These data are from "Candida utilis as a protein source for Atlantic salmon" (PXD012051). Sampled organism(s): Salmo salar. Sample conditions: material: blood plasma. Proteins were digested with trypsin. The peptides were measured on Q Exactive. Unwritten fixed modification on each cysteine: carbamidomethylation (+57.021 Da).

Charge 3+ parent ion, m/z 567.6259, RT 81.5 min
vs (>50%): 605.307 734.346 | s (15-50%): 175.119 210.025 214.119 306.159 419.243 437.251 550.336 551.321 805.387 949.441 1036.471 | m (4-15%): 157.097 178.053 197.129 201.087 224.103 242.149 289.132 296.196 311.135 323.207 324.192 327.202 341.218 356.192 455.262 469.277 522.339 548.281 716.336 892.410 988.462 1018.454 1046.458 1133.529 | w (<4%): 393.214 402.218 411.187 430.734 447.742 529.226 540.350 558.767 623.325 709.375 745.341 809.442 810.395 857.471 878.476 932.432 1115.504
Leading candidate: QLVNLPSGSAEGEIMR 0.99
Molecular formula: C71H121N21O25S
Intensity explained: 79%
Backbone bonds with an ion: 14 of 15
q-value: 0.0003
Order not shown by the fragments: Q1-L2
Labelled peaks:
  175.119 y1
  306.159 y2
  419.243 y3
  548.281 y4
  605.307 y5
  734.346 y6
  805.387 y7
  892.410 y8
  949.441 y9
  1036.471 y10
  1133.529 y11
  242.149 b2
  341.218 b3
  455.262 b4
  289.132 y2-NH3
  402.218 y3-NH3
  716.336 y6-H2O
  1018.454 y10-H2O
  1115.504 y11-H2O
  323.207 b3-H2O
  324.192 b3-NH3
  437.251 b4-H2O
  550.336 b5-H2O
  551.321 b5-NH3
  878.476 b9-H2O
  201.087 int AE
  214.119 int VN
  327.202 int LVN
  529.226 int PSGSAE